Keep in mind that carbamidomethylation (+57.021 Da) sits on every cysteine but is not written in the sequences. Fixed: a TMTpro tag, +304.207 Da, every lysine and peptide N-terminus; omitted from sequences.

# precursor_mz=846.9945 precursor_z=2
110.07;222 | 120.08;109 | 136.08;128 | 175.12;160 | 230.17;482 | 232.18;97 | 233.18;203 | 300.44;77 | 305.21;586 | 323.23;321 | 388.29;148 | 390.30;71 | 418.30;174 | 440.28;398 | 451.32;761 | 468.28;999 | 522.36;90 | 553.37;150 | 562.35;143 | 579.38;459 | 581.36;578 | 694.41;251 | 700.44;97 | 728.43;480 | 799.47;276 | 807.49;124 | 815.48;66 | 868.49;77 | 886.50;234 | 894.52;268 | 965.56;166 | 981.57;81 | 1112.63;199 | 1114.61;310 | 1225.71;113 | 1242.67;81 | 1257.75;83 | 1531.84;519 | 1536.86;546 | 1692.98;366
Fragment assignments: 120.08 = imm(F), 136.08 = imm(Y), 305.21 = whole tag, 440.28 = a1, 451.32 = y1, 468.28 = b1, 553.37 = a2, 562.35 = y2-NH3, 579.38 = y2, 581.36 = b2, 694.41 = y3, 700.44 = a3, 728.43 = b3, 799.47 = b4, 807.49 = y4, 868.49 = b5-H2O, 886.50 = b5, 894.52 = y5, 965.56 = y6, 981.57 = b6-H2O, 1112.63 = y7, 1114.61 = b7, 1225.71 = y8, 1242.67 = b8, 1692.98 = p
Sequences that fit: {"YIFASLDQK": "99%"}
Chemical formula: C67[13C]14H127N13[15N]4O21 | Calculated mass: 1691.9744 Da | Precursor mass error: +0.1 ppm | Share of listed intensity explained: 70% | Cleavages seen: 8 of 8 | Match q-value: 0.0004 | Protein: A-kinase anchor protein 13 (AKAP13, Q12802) | Position in protein: 2269-2277

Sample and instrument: Sampled organism(s): Homo sapiens. For digestion, trypsin was used. Mass spectrometer: Q Exactive HF-X. Fragments with a clear isotope pattern were recalculated as singly charged ions.